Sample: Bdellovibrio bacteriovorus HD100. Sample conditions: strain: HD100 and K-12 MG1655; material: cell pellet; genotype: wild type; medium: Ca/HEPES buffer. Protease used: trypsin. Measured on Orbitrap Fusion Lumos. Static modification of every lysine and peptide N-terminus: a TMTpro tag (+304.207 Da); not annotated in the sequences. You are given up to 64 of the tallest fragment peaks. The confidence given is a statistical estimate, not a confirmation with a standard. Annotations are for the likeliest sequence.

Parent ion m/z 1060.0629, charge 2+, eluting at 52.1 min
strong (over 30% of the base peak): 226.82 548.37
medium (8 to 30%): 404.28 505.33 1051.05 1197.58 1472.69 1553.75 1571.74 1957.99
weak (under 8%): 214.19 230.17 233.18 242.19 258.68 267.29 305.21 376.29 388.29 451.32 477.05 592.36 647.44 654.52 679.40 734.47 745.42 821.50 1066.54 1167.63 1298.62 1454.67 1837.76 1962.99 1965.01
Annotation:
- cleaved tag, 305.21
- a1, 376.29
- b1, 404.28
- y1, 451.32
- b2, 505.33
- y2, 548.37
- b3, 592.36
- y3, 647.44
- b4, 679.40
- y4, 734.47
- y5, 821.50
- parent-H2O^2, 1051.05
- b8, 1066.54
- y8, 1167.63
- b9, 1197.58
- b10, 1298.62
- b12-H2O, 1454.67
- b12, 1472.69
- b13-H2O, 1553.75
- b13, 1571.74
Peptide call: VTSSGSENMTSSVPK - 0.99
Backbone bonds with an ion: 12 of 14 | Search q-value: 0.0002 | Species: Bdellovibrio bacteriovorus | Measured neutral mass: 2118.111 Da